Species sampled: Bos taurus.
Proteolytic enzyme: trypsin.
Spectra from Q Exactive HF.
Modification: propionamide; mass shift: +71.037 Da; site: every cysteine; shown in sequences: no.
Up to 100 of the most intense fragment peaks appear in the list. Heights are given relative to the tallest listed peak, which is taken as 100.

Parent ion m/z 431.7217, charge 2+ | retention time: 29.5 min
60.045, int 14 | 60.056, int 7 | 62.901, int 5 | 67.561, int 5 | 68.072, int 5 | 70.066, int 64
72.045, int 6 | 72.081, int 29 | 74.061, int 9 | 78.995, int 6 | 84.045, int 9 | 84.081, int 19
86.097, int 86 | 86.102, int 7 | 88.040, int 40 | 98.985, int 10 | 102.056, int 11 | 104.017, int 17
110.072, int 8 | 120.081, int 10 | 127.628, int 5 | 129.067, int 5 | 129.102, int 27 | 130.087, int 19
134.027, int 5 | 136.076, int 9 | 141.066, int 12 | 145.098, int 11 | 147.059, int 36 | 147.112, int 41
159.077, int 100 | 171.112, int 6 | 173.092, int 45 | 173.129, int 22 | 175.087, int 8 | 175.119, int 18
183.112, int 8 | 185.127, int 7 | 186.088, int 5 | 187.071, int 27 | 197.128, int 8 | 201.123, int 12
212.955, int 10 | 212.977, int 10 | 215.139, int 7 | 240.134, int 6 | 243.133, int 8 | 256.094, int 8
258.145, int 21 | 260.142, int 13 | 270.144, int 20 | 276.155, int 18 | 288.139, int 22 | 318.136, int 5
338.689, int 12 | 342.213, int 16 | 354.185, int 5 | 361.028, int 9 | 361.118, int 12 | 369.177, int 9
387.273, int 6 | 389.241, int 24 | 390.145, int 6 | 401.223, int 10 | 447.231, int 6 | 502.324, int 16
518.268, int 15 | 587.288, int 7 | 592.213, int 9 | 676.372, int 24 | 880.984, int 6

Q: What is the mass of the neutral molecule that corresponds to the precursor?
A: Neutral mass = 2 × (m/z − 1.00728) = 861.429 Da.

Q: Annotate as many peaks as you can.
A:
y1 147.112
y2 276.155
y3 389.241
y4 502.324
y5 676.372
y5 2+ 338.689
b2 187.071
b3 361.118
b5 587.288
y1-H2O 129.102
y1-NH3 130.087
y2-H2O 258.145
a1 88.040
a2 159.077
internal CII 401.223
immonium E-H2O 84.045
immonium K-NH3 84.081
immonium L/I 86.097
immonium E 102.056

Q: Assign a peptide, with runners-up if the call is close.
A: DACIIEK
Reliability: 99%
Competing matches: none close